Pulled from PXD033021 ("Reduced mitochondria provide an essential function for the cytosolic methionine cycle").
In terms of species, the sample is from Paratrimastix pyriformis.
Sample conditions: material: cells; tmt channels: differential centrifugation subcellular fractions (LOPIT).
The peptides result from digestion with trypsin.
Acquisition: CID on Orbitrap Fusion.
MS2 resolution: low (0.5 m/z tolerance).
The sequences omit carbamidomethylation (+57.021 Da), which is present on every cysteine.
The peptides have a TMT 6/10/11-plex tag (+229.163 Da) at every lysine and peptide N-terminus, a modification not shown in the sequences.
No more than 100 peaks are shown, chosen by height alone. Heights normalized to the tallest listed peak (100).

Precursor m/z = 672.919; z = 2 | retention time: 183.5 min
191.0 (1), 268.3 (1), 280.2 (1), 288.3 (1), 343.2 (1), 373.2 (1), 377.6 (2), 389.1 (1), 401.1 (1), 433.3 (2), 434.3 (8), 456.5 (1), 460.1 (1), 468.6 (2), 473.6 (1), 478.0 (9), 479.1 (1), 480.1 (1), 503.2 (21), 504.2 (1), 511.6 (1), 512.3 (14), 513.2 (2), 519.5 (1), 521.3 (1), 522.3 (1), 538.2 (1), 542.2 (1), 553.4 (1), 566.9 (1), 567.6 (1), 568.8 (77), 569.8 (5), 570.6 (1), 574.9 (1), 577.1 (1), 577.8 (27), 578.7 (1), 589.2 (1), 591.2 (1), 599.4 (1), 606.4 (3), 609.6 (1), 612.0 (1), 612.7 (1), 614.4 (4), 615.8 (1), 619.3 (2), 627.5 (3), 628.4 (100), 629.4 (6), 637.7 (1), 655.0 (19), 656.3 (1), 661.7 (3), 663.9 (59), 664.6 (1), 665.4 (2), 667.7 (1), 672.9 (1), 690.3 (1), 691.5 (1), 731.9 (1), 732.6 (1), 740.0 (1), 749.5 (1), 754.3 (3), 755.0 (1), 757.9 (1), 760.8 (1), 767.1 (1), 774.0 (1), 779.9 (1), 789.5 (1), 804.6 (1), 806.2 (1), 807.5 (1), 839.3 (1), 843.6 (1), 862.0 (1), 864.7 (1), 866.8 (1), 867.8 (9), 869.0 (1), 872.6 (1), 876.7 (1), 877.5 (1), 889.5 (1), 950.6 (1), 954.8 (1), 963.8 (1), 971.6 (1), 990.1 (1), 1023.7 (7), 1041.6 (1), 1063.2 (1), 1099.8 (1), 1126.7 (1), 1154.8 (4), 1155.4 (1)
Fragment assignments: 478.0 = y5, 655.0 = b4, 754.3 = b5, 1154.8 = b9, 1023.7 = b8-18, 627.5 = a4, 663.9 = prec-18^2, 479.1 = y5 13C
Top candidate: LIAQVISSLTA (prob. 0.99)
Modifications: only the fixed ones | Formula: C58[13C]4H110N13[15N]O18 | Organism: Paratrimastix pyriformis | Precursor neutral mass: 1343.823 Da | Order not fixed by the main ion series: L1-Q4, S7-L9, T10-A11